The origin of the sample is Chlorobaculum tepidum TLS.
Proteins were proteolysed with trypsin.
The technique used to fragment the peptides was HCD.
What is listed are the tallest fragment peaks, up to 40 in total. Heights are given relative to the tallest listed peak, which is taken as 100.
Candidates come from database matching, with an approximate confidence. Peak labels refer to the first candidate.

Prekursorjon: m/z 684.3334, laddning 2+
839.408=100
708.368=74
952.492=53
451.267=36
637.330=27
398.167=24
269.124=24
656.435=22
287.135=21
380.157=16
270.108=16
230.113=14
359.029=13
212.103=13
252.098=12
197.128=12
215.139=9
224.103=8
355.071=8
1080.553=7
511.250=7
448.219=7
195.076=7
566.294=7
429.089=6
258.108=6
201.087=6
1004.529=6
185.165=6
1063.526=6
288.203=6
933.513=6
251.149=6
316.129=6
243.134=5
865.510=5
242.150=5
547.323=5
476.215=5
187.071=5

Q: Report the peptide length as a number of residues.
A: Residue count: 12.

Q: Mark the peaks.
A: {"y2": 288.20, "y3": 451.27, "y4": 566.29, "y5": 637.33, "y6": 708.37, "y7": 839.41, "y8": 952.49, "y9": 1080.55, "b2": 187.07, "y9-NH3": 1063.53, "b3-H2O": 270.11, "b4-H2O": 398.17, "b5-H2O": 511.25, "internal TQ-H2O": 212.10, "internal TQ": 230.11, "internal QL": 242.15, "internal AAD": 258.11, "internal GTQ-H2O": 269.12, "internal GTQ": 287.14}

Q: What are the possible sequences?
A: EGTQLMAADYLR
P(correct): 0.99

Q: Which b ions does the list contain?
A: b2.

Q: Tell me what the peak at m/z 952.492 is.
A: The signal at m/z 952.492 corresponds to y8, namely the last 8 residues (LMAADYLR), charge 1+.